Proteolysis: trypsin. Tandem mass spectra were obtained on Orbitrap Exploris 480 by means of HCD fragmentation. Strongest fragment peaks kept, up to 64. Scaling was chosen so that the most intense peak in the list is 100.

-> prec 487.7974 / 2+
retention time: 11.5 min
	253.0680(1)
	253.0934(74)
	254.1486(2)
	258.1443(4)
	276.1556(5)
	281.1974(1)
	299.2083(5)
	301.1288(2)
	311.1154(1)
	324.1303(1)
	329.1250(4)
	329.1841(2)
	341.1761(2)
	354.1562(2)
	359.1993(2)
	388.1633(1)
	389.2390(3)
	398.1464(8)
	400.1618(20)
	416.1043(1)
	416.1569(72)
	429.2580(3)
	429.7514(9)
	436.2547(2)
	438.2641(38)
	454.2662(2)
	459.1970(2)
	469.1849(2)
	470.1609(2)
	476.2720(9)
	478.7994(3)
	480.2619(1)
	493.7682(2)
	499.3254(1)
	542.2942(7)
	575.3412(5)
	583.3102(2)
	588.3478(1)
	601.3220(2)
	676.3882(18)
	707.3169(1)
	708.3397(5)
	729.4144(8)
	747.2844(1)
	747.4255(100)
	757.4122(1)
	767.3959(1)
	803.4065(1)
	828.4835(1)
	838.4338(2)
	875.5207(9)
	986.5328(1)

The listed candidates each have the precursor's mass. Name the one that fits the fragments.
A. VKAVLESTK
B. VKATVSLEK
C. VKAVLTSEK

Candidate B, VKATVSLEK. b and y ions that find a matching peak: 6 for A, 11 for B and 7 for C.

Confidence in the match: near certain
Ions assigned:
* 258.1443 = y2-18
* 276.1556 = y2
* 281.1974 = b3-18
* 299.2083 = b3
* 389.2390 = y3
* 429.2580 = y8-18^2
* 429.7514 = y8-17^2
* 438.2641 = y8^2
* 476.2720 = y4
* 499.3254 = b5
* 575.3412 = y5
* 676.3882 = y6
* 729.4144 = y7-18
* 747.4255 = y7
* 828.4835 = b8
* 875.5207 = y8